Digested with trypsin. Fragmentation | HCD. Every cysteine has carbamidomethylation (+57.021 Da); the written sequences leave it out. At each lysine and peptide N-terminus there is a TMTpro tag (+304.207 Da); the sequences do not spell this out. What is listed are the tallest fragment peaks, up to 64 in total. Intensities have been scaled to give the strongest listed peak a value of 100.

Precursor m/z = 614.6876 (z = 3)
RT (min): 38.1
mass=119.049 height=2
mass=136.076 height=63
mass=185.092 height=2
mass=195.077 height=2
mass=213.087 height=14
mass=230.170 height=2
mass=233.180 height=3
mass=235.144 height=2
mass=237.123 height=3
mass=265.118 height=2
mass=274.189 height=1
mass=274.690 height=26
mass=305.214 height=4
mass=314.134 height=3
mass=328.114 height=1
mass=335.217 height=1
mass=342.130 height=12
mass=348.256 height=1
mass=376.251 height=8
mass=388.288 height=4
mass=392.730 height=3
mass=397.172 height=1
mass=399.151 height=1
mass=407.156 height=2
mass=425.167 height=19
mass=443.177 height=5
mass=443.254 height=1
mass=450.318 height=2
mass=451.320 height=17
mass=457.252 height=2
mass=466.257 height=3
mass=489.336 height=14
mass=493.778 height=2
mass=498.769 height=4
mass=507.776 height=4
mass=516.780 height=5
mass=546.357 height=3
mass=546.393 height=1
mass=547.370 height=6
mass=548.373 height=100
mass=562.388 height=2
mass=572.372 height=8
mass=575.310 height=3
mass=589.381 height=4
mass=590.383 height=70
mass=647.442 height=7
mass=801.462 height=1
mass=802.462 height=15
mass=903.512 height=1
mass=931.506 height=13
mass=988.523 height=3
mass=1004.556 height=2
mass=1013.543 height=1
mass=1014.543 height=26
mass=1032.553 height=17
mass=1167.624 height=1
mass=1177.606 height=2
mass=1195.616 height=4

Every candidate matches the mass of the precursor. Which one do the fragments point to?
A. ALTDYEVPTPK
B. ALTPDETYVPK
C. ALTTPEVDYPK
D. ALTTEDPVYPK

B fits best.

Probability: 99%
What each peak is:
451.32 y1
548.37 y2
274.69 y2²⁺
647.44 y3
376.25 b1
489.34 b2
590.38 b3
802.46 b5
931.51 b6
1032.55 b7
1195.62 b8
572.37 b3-H2O
1014.54 b7-H2O
1177.61 b8-H2O
348.26 a1
562.39 a3
903.51 a6
1004.56 a7
1167.62 a8
185.09 int(PD-CO)
213.09 int(PD)
237.12 int(TY-CO)
265.12 int(TY)
314.13 int(TPD)
342.13 int(PDE)
443.18 int(TPDE)
136.08 imm. Y
305.21 tag ion